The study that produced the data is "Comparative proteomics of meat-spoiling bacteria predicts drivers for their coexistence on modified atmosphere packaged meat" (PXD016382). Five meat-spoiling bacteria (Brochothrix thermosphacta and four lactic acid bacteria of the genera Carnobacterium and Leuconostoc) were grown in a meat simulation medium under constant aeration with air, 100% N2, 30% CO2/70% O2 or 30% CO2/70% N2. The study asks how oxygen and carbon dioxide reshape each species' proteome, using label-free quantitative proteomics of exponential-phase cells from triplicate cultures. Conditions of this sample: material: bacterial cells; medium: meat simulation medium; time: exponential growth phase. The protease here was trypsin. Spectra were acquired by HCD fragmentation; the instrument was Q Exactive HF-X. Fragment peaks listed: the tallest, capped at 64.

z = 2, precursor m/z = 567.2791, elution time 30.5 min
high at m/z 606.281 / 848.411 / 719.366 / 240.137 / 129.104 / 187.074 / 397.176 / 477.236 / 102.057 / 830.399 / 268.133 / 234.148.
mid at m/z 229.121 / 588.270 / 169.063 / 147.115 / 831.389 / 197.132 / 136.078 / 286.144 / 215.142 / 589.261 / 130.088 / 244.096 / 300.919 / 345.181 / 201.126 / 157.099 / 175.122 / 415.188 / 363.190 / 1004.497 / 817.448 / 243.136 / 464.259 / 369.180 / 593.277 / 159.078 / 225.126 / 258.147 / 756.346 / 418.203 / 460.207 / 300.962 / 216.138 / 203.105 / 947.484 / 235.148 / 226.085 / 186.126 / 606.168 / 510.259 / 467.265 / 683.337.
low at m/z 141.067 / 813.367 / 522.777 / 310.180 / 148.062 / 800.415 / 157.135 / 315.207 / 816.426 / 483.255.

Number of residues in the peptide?
The peptide has 10 residues.

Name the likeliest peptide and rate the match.
EGVEIENESK (99%)

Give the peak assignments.
606.281: y5
848.411: y7
719.366: y6
129.104: y1-H2O
187.074: b2
397.176: b4-H2O
477.236: y4
102.057: a1
830.399: y7-H2O
268.133: b3-H2O
234.148: y2
229.121: internal-VE
588.270: y5-H2O
169.063: b2-H2O
147.115: y1
831.389: y7-NH3
286.144: b3
215.142: internal-EI-CO
130.088: y1-NH3
244.096: internal-EN
345.181: y3-H2O
201.126: internal-VE-CO
157.099: internal-GV
415.188: b4
363.190: y3
1004.497: y9
243.136: internal-EI
159.078: a2
225.126: internal-EI-H2O
258.147: a3
460.207: y4-NH3
216.138: y2-H2O
947.484: y8
226.085: internal-EN-H2O
510.259: b5-H2O

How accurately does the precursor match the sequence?
Expected m/z 567.2697; deviation +16.6 ppm.

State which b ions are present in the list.
b2, b3 and b4.

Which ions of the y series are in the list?
y1, y2, y3, y4, y5, y6, y7, y8 and y9.